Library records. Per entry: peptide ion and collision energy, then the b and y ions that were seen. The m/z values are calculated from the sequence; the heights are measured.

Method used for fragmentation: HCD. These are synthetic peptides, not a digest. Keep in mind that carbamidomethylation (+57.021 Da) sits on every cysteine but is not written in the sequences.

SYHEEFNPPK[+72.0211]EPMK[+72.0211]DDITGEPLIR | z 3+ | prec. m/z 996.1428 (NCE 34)
175.119 95 y1
288.203 15 y2
498.340 100 y4
684.404 39 y6
785.452 47 y7
898.536 38 y8
1013.563 28 y9
1128.589 67 y10

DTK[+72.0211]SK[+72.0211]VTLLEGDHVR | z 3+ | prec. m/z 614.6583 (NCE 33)
175.119 21 y1
206.127 4 y3++
217.082 12 b2
274.187 8 y2
292.151 8 y5++
356.672 6 y6++
411.246 44 y3
413.214 14 y7++
417.198 22 b3
469.756 5 y8++
504.230 3 b4
520.280 10 y9++
526.273 10 y4
569.814 6 y10++
583.295 69 y5
669.872 6 y11++
712.337 100 y6
713.388 9 y12++
803.415 4 b6
813.446 11 y13++
825.421 91 y7
904.462 5 b7
938.505 35 y8
1039.553 79 y9
1138.621 34 y10
1338.738 4 y11
1425.770 4 y12

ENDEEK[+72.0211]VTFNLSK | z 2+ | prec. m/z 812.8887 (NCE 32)
147.113 49 y1
234.145 100 y2
244.093 21 b2
347.229 39 y3
355.198 26 y6++
359.120 11 b3
461.272 49 y4
488.162 15 b4
509.222 10 b8++
582.756 1 b9++
608.340 34 y5
617.205 6 b5
691.346 1 y11++
709.388 93 y6
748.367 7 y12++
808.456 87 y7
817.321 15 b6
1008.572 25 y8
1017.437 6 b8
1137.615 10 y9
1164.505 4 b9
1266.658 7 y10
1381.685 6 y11

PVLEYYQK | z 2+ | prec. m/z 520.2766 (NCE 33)
147.113 15 y1
197.128 60 b2
275.171 24 y2
310.213 12 b3
438.235 28 y3
439.255 15 b4
601.298 31 y4
602.318 15 b5
730.341 25 y5
765.382 4 b6
843.425 100 y6
942.493 34 y7

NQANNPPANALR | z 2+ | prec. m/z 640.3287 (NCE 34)
175.119 12 y1
243.109 35 b2
288.203 3 y2
314.146 18 b3
321.190 1 y6++
359.240 2 y3
369.716 13 y7++
426.738 1 y8++
428.189 6 b4
473.283 5 y4
542.232 3 b5
544.320 3 y5
641.373 28 y6
738.426 100 y7
852.469 24 y8
966.512 30 y9
1037.549 37 y10

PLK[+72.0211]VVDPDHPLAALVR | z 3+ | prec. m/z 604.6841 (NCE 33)
175.119 15 y1
211.144 7 b2
370.245 1 y7++
411.260 10 b3
438.774 2 y8++
510.329 3 b4
529.346 4 y5
544.814 2 y10++
609.397 1 b5
642.430 2 y6
724.424 2 b6
739.482 15 y7
769.932 100 b14++
801.454 70 y14++
876.541 2 y8
1088.621 2 y10

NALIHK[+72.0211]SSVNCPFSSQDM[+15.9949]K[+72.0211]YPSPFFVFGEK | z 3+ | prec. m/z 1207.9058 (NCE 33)
147.113 17 y1
299.171 14 b3
480.245 47 y4
549.314 16 b5
579.314 23 y5
726.382 15 y6
749.430 18 b6
836.462 9 b7
970.503 44 y8
1022.563 11 b9
1136.606 24 b10
1154.588 100 y10
1317.651 27 y11
1448.668 11 b24++
1522.202 12 b25++
1645.270 12 b27++
1957.907 13 b17

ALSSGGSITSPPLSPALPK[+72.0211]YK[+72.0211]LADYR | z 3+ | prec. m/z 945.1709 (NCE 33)
175.119 44 y1
185.128 11 b2
272.160 9 b3
338.182 38 y2
359.193 15 b4
416.214 16 b5
453.209 11 y3
637.330 11 y5
649.343 24 y9++
837.446 32 y6
861.431 13 b10
917.501 22 b19++
1000.510 27 y7
1030.557 19 y17++
1297.679 100 y9
1778.969 11 y14
1973.074 10 y16

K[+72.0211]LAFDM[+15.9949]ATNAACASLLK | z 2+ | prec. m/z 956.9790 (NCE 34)
147.113 100 y1
260.197 24 y2
314.207 47 b2
385.245 93 b3
1048.546 26 y10

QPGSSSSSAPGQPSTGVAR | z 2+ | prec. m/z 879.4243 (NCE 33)
175.119 24 y1
246.156 7 y2
503.294 8 y5
687.378 46 y7
815.395 22 y18++
969.511 100 y10
1040.548 15 y11
1127.580 16 y12
1214.612 12 y13
1301.644 17 y14
1388.676 8 y15